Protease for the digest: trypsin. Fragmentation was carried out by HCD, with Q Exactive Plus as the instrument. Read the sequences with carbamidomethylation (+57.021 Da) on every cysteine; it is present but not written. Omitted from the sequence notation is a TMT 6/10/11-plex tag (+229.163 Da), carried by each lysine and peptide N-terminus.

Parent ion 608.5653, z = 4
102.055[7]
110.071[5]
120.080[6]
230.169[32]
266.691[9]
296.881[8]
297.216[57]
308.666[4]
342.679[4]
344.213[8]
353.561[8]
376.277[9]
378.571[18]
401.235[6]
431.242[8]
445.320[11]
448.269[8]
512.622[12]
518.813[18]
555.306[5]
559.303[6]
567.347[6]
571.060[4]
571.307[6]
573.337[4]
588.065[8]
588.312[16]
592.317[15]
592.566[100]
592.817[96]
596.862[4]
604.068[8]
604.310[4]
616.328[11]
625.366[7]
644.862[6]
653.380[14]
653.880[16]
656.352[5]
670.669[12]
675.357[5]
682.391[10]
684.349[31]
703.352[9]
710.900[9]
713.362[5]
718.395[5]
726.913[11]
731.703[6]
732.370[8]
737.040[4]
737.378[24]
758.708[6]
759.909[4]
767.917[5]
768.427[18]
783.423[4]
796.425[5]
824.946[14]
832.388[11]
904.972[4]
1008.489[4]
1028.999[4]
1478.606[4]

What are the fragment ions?
- 102.055: immonium E
- 120.080: immonium F
- 230.169: intact tag
- 266.691: y2++
- 297.216: y3+++
- 344.213: b1+
- 376.277: y1+
- 378.571: y5+++
- 431.242: b2+
- 445.320: y3++
- 559.303: b3+
- 567.347: y5++
- 592.566: prec-CH4SO++++
- 592.817: prec-CH4SO++++ isotope
- 604.068: prec-H2O++++
- 604.310: prec-NH3++++
- 616.328: b4+
- 644.862: y7-NH3++
- 653.380: y7++
- 653.880: y7++ isotope
- 675.357: a5+
- 703.352: b5+
- 718.395: y8-NH3++
- 726.913: y8++
- 832.388: b6+

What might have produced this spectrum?
NSQGSEM[+15.9949]FGDEDKRK
Confidence: 99%

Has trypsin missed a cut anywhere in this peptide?
2 left uncut: after K13 and R14.

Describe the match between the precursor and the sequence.
Taking 608.5677 as the calculated m/z, the error equals -4.0 ppm.

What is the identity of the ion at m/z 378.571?
The annotation at m/z 378.571 is y5+++, which stands for the last 5 residues (EDKRK), charge 3+.

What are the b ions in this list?
b1, b2, b3, b4, b5 and b6.